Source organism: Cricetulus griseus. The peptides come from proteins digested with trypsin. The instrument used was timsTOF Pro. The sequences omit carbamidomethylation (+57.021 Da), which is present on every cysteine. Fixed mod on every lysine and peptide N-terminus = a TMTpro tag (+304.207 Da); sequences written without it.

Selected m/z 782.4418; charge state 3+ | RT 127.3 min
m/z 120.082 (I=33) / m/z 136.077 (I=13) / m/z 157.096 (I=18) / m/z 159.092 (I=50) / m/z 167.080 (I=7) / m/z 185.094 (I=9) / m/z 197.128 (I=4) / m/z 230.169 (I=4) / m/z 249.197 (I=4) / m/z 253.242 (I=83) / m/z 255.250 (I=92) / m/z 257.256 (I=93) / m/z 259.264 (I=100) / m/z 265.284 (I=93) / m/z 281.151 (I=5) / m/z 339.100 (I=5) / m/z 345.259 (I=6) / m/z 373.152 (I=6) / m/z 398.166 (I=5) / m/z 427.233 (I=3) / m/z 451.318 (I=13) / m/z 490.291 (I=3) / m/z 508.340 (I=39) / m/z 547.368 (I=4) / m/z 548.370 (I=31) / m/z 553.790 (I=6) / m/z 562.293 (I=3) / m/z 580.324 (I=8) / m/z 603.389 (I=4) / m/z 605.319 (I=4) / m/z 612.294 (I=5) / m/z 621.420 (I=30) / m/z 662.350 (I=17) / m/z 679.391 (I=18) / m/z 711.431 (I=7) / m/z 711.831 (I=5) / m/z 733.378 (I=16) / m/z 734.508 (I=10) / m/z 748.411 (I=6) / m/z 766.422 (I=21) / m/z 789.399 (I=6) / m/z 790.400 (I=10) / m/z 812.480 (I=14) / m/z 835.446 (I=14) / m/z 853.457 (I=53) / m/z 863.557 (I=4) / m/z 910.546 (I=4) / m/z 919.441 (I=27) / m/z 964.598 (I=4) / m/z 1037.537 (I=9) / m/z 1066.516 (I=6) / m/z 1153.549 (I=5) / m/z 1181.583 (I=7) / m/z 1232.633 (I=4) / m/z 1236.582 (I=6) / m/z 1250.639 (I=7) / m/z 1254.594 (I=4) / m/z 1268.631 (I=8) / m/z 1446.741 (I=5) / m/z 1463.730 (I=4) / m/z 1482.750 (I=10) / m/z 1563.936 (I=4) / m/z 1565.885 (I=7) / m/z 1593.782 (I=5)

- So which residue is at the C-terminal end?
  That is lysine (K).

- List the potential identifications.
  TSSVSSPSSGSLTELLGK
Posterior probability: 0.99

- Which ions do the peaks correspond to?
  853.457 -> b6 | 508.340 -> y2 | 621.420 -> y3 | 766.422 -> b5 | 679.391 -> b4 | 835.446 -> b6-H2O | 451.318 -> y1 | 734.508 -> y4 | 1482.750 -> b13 | 1037.537 -> b8 | 580.324 -> b3 | 1268.631 -> b11 | 1181.583 -> b10 | 748.411 -> b5-H2O | 1593.782 -> b14-H2O | 964.598 -> y6 | 863.557 -> y5

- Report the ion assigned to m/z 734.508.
  m/z 734.508 represents y4, namely the last 4 residues (LLGK), charge 1+.

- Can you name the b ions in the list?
  b3, b4, b5, b6, b8, b10, b11 and b13.

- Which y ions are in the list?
  y1, y2, y3, y4, y5 and y6.